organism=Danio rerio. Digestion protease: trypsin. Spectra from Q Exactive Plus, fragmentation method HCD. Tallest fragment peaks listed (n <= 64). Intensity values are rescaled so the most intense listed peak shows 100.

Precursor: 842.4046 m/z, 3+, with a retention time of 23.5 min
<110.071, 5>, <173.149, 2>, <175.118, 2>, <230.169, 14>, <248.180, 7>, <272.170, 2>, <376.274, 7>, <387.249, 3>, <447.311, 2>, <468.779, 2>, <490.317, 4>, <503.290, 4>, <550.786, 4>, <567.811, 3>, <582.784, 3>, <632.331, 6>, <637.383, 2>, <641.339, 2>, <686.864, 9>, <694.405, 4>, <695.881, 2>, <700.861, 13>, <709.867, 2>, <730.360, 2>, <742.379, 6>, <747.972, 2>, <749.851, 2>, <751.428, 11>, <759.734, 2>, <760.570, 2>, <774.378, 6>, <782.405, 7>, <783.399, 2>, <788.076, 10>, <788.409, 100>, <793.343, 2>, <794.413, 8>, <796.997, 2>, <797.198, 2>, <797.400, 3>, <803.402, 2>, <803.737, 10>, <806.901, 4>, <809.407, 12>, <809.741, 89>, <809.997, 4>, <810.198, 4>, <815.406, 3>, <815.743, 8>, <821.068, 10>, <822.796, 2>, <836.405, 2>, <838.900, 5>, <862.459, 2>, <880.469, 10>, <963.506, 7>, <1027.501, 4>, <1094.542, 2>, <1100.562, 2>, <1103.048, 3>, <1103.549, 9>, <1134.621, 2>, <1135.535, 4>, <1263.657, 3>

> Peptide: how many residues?
It has 15 residues.

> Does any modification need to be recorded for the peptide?
Yes. On the peptide: a TMT 6/10/11-plex tag on the N-terminus, a TMT 6/10/11-plex tag on K2, phosphorylation on S5, oxidation on M9 and a TMT 6/10/11-plex tag on K15.

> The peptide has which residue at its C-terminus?
Lysine (K)

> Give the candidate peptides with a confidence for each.
(+229.16)-GK(+229.16)EYS(+79.97)EEHM(+15.99)EGGFNK(+229.16)
Certainty: 99%

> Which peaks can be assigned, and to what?
376.274 → y1
490.317 → y2
637.383 → y3
694.405 → y4
751.428 → y5
880.469 → y6
1027.501 → y7
582.784 → y8^2
387.249 → b3^2
468.779 → b4^2
1103.549 → b5
749.851 → b8^2
862.459 → y6-H2O
963.506 → y7-CH4SO
1100.562 → y8-CH4SO
550.786 → y8-CH4SO^2
503.290 → b5-H3PO4^2
1134.621 → b6-H3PO4
567.811 → b6-H3PO4^2
1263.657 → b7-H3PO4
632.331 → b7-H3PO4^2
700.861 → b8-H3PO4^2
774.378 → b9-H3PO4^2
838.900 → b10-H3PO4^2
809.741 → precursor-H3PO4^3
821.068 → precursor-CH4SO^3
836.405 → precursor-H2O^3
110.071 → imm(H)
230.169 → tag ion

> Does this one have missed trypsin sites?
The missed-cleavage count is 1, with no cut after K2.

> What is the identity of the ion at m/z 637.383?
m/z 637.383, ion y3, the last 3 residues (FNK), charge 1+.

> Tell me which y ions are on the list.
y1, y2, y3, y4, y5, y6, y7 and y8.